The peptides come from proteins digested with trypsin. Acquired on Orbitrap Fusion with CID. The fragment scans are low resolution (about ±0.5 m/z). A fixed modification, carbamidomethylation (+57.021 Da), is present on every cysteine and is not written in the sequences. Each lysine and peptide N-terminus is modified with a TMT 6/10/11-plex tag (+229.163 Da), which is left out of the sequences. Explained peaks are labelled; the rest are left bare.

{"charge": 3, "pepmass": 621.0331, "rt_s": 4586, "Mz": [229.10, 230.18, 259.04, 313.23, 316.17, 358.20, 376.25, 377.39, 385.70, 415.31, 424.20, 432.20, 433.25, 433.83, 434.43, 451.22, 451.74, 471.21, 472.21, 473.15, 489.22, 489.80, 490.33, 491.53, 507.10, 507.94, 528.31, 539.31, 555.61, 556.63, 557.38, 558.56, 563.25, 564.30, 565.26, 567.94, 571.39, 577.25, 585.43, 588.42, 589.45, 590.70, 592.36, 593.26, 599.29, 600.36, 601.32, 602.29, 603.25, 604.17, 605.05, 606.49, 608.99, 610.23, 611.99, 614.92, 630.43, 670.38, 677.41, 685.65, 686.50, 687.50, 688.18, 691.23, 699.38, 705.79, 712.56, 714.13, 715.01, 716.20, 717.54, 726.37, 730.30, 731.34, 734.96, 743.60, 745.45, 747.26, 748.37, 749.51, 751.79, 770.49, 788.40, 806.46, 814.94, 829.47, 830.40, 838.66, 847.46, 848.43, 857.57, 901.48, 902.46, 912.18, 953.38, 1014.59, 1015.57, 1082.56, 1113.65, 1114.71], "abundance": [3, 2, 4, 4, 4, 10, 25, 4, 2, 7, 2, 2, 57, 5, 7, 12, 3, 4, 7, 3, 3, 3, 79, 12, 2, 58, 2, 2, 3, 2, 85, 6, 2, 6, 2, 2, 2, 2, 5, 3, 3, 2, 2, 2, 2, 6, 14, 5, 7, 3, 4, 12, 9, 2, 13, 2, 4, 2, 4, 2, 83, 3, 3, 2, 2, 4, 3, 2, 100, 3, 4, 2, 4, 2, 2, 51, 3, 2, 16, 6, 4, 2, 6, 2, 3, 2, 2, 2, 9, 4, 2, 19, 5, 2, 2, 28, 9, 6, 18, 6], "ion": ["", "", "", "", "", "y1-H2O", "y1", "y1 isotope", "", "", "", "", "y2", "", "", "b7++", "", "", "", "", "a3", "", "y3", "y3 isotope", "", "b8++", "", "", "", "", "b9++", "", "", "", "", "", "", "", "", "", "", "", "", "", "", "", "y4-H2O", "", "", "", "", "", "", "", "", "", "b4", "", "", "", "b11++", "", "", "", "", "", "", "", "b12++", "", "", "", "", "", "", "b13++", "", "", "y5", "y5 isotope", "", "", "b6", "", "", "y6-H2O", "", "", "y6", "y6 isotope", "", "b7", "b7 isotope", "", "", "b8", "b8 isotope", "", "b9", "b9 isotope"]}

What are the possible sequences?
ASEISALIVEEGGK
Estimated probability: 99%
Could also be: none found

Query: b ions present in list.
b4, b6, b7, b8, b9, b11, b12 and b13.

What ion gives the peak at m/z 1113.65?
mz=1113.65; ion=b9; description=the first 9 residues (ASEISALIV), charge 1+

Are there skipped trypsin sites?
The peptide contains none.

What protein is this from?
Lactaldehyde dehydrogenase (aldA, P25553), residues 83 to 96.